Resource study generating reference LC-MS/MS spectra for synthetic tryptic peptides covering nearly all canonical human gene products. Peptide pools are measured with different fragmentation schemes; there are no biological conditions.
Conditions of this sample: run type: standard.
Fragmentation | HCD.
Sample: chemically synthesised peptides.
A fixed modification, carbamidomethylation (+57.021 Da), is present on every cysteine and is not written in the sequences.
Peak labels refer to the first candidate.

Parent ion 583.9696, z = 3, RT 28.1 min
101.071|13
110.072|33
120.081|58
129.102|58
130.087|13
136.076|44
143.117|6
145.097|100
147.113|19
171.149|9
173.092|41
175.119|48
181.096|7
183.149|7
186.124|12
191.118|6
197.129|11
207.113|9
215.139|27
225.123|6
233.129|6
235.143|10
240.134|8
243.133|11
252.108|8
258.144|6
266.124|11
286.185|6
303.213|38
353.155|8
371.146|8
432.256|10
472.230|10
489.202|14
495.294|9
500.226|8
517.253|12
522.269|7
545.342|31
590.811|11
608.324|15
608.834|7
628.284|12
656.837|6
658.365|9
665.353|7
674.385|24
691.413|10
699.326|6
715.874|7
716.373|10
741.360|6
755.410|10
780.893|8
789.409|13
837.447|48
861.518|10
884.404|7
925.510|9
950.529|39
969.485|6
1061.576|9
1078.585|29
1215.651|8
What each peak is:
ion	m/z
immonium Q	101.071
immonium H	110.072
immonium F	120.081
immonium Y	136.076
a2+	145.097
b2+	173.092
y1+	175.119
EL-CO internal	215.139
EL-H2O internal	225.123
EK-H2O internal	240.134
EL internal	243.133
NH internal	252.108
EK internal	258.144
HQ internal	266.124
y2-NH3+	286.185
y2+	303.213
TNH internal	353.155
y3+	432.256
FTNH internal	500.226
y4+	545.342
y9++	608.324
y10-NH3++	656.837
y10++	665.353
y5+	674.385
y11++	715.874
y11++ iso1	716.373
y12-NH3++	780.893
y12++	789.409
y6+	837.447
y7+	950.529
y8-NH3+	1061.576
y8+	1078.585
y9+	1215.651
Top candidate: TAFTNHQIYELEKR
P(correct): 99%
Runners-up: none
Modifications: none | Calculated monoisotopic mass: 1748.8846 Da | Measured neutral mass: 1748.887 Da